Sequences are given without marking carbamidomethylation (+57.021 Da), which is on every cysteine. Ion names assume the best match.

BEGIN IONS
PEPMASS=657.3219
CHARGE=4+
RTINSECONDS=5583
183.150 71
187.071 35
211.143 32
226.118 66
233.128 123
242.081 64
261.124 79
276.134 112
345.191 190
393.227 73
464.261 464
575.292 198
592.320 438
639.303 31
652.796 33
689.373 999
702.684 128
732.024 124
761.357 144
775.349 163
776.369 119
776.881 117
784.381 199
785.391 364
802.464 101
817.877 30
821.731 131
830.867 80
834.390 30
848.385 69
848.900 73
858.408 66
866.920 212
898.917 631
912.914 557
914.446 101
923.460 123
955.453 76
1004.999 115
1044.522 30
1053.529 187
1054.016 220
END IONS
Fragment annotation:
y3 +FAR	393.23
y4 +A	464.26
y5 +Q	592.32
y6 +P	689.37
y6++	345.19
y7 +L	802.46
y14++	785.39
y15++ +Y	866.92
y16++ +I	923.46
y17++ +Y	1005.00
y18++ +P	1053.53
b2 +FQ	276.13
y5-NH3	575.29
y14-NH3++	776.88
y15-NH3++	858.41
y18-H2O++	1044.52
internal PL-CO	183.15
internal PL	211.14
internal PQ	226.12
internal PY-CO	233.13
internal PY	261.12
ID: FQGTSPYIYPLYGLGELPQAFAR with a calcium ion in place of two protons (+37.947 Da); the site is not settled
Conf.: good, 90%
Protein match: Guanosine nucleotide diphosphate dissociation inhibitor 2 (GDI2, O24653)
Position in protein: 218-240
Taxon: Arabidopsis thaliana
Neutral mass: 2625.258 Da

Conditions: Origin (species): Arabidopsis thaliana. Recorded for this sample: strain: Col-0; material: roots; treatment: naphthyl acetic acid; dose: 5 µM; time: 3 days after treatment (17 days growth); medium: 0.3x Murashige and Skoog, 1% sucrose, liquid; extract: anti-GFP co-immunoprecipitation of crosslinked microsomes. Digestion protease: trypsin. The instrument used was Q Exactive.